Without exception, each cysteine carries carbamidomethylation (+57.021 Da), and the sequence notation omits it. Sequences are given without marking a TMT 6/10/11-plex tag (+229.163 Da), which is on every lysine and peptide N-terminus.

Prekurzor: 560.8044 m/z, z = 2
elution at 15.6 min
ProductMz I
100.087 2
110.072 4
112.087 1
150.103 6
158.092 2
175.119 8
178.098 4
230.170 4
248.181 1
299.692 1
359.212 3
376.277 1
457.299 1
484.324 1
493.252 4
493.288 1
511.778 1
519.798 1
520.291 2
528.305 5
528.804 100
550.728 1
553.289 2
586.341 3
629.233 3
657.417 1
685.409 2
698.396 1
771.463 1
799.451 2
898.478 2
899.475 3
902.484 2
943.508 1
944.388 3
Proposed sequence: ELNVNM(+15.99)R
Conf.: 0.90
Mods: oxidation on M6 | Chemical formula: C43[13C]4H82N13[15N]O15S | Calculated mass: 1119.5909 Da | Share of listed intensity explained: 70% | Bonds covered: 5 of 6 | Neutral mass: 1119.594 Da
Fragment annotation:
  175.119 y1
  359.212 b1
  586.341 b3
  685.409 b4
  799.451 b5
  158.092 y1-NH3
  698.396 y6-CH4SO
  657.417 a4
  528.804 p-CH4SO++
  112.087 imm. R-NH3
  230.170 whole tag

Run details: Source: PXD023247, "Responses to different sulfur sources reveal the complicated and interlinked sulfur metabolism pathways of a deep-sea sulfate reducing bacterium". Origin (species): Oceanidesulfovibrio marinus. Experimental condition: run type: fraction series; strain: CS1; material: cells. The enzyme used for digestion was trypsin. Fragmentation was carried out by HCD, with Q Exactive Plus as the instrument.